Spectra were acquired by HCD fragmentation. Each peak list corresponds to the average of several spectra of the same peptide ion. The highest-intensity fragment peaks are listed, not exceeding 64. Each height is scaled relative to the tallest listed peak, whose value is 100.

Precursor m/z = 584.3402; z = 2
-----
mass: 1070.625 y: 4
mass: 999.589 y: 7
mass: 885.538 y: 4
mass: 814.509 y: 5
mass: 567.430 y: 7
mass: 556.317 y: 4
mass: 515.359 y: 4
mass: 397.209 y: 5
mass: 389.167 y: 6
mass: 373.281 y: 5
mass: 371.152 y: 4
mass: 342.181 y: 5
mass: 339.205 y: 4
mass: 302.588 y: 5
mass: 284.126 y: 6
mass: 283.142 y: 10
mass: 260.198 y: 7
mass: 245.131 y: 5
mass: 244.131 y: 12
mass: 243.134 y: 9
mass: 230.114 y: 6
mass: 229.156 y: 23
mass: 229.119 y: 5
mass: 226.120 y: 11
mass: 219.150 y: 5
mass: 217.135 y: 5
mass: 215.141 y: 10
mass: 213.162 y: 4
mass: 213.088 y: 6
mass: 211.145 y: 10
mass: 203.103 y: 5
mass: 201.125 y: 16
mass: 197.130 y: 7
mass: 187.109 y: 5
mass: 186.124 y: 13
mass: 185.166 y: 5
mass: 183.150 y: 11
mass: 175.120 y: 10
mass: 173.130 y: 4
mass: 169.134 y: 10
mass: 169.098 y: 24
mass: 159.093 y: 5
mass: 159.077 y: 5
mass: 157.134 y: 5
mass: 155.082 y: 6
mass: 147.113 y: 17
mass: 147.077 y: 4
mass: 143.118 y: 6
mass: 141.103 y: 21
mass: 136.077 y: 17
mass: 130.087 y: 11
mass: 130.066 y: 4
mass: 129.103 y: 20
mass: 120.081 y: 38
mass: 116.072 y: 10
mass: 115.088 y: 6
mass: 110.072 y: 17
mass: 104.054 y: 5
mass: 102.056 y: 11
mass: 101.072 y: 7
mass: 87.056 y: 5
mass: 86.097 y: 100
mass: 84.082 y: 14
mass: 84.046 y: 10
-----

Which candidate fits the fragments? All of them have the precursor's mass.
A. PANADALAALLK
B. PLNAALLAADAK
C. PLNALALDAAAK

It is A, PANADALAALLK. Matched fragment ions of the b and y series: 10 for A, 3 for B and 3 for C.

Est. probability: 99%
What each peak is:
84.082 → imm(K-NH3)
86.097 → imm(L/I)
87.056 → imm(N)
129.103 → y1-H2O+
130.087 → y1-NH3+
141.103 → a2+
147.113 → y1+
169.098 → b2+
260.198 → y2+
283.142 → b3+
373.281 → y3+
515.359 → y5+
814.509 → y8+
885.538 → y9+
999.589 → y10+
1070.625 → y11+